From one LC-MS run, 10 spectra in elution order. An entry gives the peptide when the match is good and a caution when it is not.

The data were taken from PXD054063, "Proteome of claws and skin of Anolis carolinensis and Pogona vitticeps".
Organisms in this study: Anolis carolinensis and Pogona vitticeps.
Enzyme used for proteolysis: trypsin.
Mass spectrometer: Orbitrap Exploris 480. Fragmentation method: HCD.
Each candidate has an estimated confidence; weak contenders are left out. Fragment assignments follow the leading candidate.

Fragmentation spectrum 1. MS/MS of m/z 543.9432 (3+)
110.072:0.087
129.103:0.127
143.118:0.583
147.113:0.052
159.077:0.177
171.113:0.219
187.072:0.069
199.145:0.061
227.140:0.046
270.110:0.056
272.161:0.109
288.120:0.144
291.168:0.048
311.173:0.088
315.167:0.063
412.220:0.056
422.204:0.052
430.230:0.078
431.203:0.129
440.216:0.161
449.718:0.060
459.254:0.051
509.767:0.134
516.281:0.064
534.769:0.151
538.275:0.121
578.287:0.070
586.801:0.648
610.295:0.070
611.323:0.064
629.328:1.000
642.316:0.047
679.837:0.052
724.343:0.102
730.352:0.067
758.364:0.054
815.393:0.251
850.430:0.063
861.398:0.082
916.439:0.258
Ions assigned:
147.11	y1 +K
291.17	y3 +GS
850.43	y9
509.77	y11 2+ +PA
538.28	y12 2+ +G
586.80	y13 2+ +P
679.84	y15 2+ +GE
730.35	y16 2+ +T
171.11	b2 +GL
272.16	b3 +T
129.10	y1-H2O
642.32	y14-H2O 2+
311.17	b4-H2O
440.22	b5-H2O
143.12	a2
159.08	internal TG
187.07	internal GE
270.11	internal TGE-H2O
288.12	internal TGE
315.17	internal KGE
Potential peptides:
  GLTGEPGPAGSKGETGSK, 0.99
Elemental formula: C67H112N20O27
Precursor mass error: +4.4 ppm
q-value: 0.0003
Taxon: Pogona vitticeps
Observed mass: 1628.808 Da
Order not shown by the fragments: G1-L2, G4-E5, P8-A9, G10-T15, G16-S17

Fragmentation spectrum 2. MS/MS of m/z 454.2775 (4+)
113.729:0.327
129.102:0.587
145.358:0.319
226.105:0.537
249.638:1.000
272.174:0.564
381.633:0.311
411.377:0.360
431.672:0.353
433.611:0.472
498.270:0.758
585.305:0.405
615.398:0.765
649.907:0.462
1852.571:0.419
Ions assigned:
272.17	y2 +PR
498.27	y4 +PE
249.64	y4 2+
585.31	y5 +S
615.40	b11 2+
649.91	b12-H2O 2+
Potential peptides:
  ITRPVRPPLAKSPEPR, 0.60
Observed mass: 1813.081 Da

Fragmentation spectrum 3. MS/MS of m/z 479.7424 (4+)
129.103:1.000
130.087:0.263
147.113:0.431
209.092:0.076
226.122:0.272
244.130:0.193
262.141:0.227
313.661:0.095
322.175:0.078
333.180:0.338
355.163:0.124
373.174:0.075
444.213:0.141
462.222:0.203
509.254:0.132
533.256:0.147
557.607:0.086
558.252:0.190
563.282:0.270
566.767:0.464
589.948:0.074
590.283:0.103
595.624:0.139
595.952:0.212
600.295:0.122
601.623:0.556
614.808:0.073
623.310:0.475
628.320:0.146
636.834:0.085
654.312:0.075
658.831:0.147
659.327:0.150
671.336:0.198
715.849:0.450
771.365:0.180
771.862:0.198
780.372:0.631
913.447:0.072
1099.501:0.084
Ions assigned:
147.11	y1 +K
262.14	y2 +D
333.18	y3 +A
462.22	y4 +E
533.26	y5 +A
509.25	y9 2+
566.77	y10 2+ +D
623.31	y11 2+ +L
658.83	y12 2+ +A
715.85	y13 2+ +N
780.37	y14 2+ +E
563.28	y15 3+ +K
601.62	y16 3+ +D
600.30	b5
671.34	b6 +A
628.32	b11 2+
129.10	y1-H2O
130.09	y1-NH3
244.13	y2-H2O
444.21	y4-H2O
558.25	y10-NH3 2+
771.37	y14-H2O 2+
771.86	y14-NH3 2+
654.31	b6-NH3
355.16	internal DKE-H2O
373.17	internal DKE
659.33	y12 2+ iso1
Potential peptides:
  LDKENALDRAEQAEADK, 0.50
  LDKENAIDRAEQAEADK, 0.50
Observed mass: 1914.940 Da

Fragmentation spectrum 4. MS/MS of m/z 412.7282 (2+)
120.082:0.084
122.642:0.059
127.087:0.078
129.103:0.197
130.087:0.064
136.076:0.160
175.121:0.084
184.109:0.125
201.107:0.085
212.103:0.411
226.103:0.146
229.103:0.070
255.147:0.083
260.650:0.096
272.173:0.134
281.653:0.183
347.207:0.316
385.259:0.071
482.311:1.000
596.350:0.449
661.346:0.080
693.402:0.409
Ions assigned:
175.12	y1 +R
272.17	y2 +P
385.26	y3 +L
482.31	y4 +P
596.35	y5 +N
693.40	y6 +P
347.21	y6 2+
229.10	b2 +MP
255.15	y2-NH3
201.11	a2
184.11	internal PN-CO
212.10	internal PN
Potential peptides:
  MPNPLPR, 0.99
Elemental formula: C36H61N11O9S
Precursor mass error: +5.3 ppm
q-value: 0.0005
Taxon: Pogona vitticeps
Observed mass: 823.442 Da
Order not shown by the fragments: none

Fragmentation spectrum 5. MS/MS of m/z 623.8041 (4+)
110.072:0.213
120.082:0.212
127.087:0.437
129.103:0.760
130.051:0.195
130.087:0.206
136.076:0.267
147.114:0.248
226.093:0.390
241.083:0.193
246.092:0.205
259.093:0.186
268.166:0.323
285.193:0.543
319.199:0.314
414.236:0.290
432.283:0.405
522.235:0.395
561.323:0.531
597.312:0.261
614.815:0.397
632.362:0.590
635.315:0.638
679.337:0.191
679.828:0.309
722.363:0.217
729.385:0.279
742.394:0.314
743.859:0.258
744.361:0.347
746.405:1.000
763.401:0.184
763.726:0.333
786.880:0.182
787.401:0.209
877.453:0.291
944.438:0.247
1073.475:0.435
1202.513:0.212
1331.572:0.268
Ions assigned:
147.11	y1 +K
319.20	y3 +TA
432.28	y4 +L
561.32	y5 +E
632.36	y6 +A
746.41	y7 +N
877.45	y8 +M
614.82	b10 2+
679.34	b11 2+ +E
743.86	b12 2+ +E
129.10	y1-H2O
130.09	y1-NH3
729.39	y7-NH3
744.36	b12 2+ iso1
Potential peptides:
  VKEQTERLEDEEEMNAELTAK, 0.99
Elemental formula: C102H170N28O42S
Precursor mass error: +5.0 ppm
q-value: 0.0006
Observed mass: 2491.187 Da
Order not shown by the fragments: V1-D10, T19-A20

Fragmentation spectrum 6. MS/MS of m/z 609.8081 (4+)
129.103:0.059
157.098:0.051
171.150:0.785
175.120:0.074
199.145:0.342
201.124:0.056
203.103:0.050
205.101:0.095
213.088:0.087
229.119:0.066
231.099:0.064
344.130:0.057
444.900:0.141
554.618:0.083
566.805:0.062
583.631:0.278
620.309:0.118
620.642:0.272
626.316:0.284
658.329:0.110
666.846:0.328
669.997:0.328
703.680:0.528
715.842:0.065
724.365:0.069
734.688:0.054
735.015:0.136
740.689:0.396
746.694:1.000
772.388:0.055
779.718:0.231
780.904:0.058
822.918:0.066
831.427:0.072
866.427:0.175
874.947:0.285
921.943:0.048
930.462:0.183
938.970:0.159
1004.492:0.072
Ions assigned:
175.12	y1 +R
566.81	y9 2+
666.85	y11 2+ +AE
444.90	y11 3+
724.37	y12 2+ +D
780.90	y13 2+ +L
831.43	y14 2+ +T
554.62	y14 3+
874.95	y15 2+ +S
583.63	y15 3+
938.97	y16 2+ +Q
626.32	y16 3+
1004.49	y17 2+ +M
670.00	y17 3+
703.68	y18 3+ +T
746.69	y19 3+ +E
779.72	y20 3+ +V
199.15	b2 +VV
658.33	y11-NH3 2+
715.84	y12-NH3 2+
772.39	y13-NH3 2+
822.92	y14-NH3 2+
866.43	y15-NH3 2+
930.46	y16-NH3 2+
171.15	a2
201.12	internal VE-CO
203.10	internal ET-CO
213.09	internal ET-H2O
229.12	internal VE
231.10	internal ET
Potential peptides:
  VVETMQSTLDAEIRSRNEAMR, 0.99
Elemental formula: C98H170N32O36S2
Precursor mass error: +5.6 ppm
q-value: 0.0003
Observed mass: 2435.203 Da
Order not shown by the fragments: A11-E12, I13-M20

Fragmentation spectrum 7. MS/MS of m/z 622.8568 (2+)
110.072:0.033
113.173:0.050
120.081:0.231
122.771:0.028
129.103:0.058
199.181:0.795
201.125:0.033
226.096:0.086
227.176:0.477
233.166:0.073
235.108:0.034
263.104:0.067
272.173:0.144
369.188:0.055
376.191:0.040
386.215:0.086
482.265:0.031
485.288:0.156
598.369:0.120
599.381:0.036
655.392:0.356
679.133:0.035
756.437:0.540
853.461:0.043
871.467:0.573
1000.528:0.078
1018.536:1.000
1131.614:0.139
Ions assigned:
272.17	y2 +PR
386.22	y3 +N
485.29	y4 +V
598.37	y5 +L
655.39	y6 +G
756.44	y7 +T
871.47	y8 +D
1018.54	y9 +F
1131.61	y10 +L
227.18	b2 +IL
369.19	y3-NH3
853.46	y8-H2O
1000.53	y9-H2O
199.18	a2
235.11	internal FD-CO
263.10	internal FD
376.19	internal LFD
120.08	F immonium
Potential peptides:
  ILFDTGLVNPR, 0.99
Elemental formula: C57H93N15O16
Precursor mass error: +5.3 ppm
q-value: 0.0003
Taxon: Pogona vitticeps
Observed mass: 1243.699 Da
Order not shown by the fragments: P10-R11

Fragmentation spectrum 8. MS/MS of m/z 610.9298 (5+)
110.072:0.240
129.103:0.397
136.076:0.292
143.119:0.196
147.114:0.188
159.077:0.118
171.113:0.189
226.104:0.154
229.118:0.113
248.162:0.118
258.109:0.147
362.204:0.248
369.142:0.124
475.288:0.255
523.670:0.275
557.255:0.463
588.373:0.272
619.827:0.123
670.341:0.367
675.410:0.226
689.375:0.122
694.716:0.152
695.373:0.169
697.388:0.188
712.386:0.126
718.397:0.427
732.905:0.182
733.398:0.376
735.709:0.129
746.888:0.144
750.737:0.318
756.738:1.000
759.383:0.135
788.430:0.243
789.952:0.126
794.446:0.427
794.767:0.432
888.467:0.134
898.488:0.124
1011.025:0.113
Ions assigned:
147.11	y1 +K
248.16	y2 +T
362.20	y3 +N
475.29	y4 +I
588.37	y5 +L
675.41	y6 +S
694.72	y18 3+
718.40	y19 3+ +A
756.74	y20 3+ +D
171.11	b2 +VA
557.26	b5 +EQE
670.34	b6 +L
129.10	y1-H2O
619.83	y11-H2O 2+
732.91	y13-H2O 2+
733.40	y13-NH3 2+
143.12	a2
159.08	internal AS
229.12	internal LD
258.11	internal EQ
110.07	H immonium
Potential peptides:
  VAEQELLDASERVQLLHTQNTSLINTK, 0.90
Elemental formula: C130H220N38O46
Precursor mass error: +2.7 ppm
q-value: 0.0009
Observed mass: 3049.613 Da
Order not shown by the fragments: V1-A2, E3-E5, S10-T21

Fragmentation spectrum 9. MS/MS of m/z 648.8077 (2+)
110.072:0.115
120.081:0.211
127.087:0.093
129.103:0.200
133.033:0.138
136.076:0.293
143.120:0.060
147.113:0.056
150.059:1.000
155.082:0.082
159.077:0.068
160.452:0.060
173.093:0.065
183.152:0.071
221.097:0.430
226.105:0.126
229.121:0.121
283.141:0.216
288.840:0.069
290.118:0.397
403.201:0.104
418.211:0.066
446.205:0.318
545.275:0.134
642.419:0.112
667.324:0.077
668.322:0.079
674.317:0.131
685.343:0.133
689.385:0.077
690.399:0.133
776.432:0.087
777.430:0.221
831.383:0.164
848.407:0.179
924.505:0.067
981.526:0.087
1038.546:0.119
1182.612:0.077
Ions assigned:
150.06	y1 +M
221.10	y2 +A
159.08	b2 +TG
290.12	b3 +M
403.20	b4 +L
685.34	b7 +PAN
848.41	b8 +Y
667.32	b7-H2O
831.38	b8-NH3
229.12	internal VE
283.14	internal PAN
446.21	internal PANY
545.28	internal PANYV
674.32	internal PANYVE
136.08	Y immonium
Potential peptides:
  TGMLPANYVEAM, 0.99
Elemental formula: C56H89N13O18S2
Precursor mass error: +9.1 ppm
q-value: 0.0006
Taxon: Pogona vitticeps
Observed mass: 1295.601 Da
Order not shown by the fragments: T1-G2, P5-N7, V9-E10

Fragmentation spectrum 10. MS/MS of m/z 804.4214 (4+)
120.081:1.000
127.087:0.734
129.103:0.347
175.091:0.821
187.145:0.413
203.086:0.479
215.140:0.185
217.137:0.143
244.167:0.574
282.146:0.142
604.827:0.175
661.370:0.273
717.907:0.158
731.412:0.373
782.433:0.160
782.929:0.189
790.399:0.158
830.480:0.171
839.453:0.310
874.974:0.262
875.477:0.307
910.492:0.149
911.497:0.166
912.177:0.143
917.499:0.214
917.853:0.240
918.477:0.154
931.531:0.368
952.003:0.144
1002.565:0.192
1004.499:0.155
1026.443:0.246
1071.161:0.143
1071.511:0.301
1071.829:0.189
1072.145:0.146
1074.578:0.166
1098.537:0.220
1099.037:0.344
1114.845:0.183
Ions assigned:
244.17	y2 +PK
731.41	y6
830.48	y7 +V
931.53	y8 +T
1002.57	y9 +A
917.50	y26 3+
203.09	b2 +AM
129.10	y1-H2O
175.09	a2
282.15	internal PPS
661.37	internal PVVHDI
120.08	F immonium
Potential peptides:
  AMFDPPSPPGKPVVHDILENAATVTWSIPK, 0.60
Observed mass: 3213.656 Da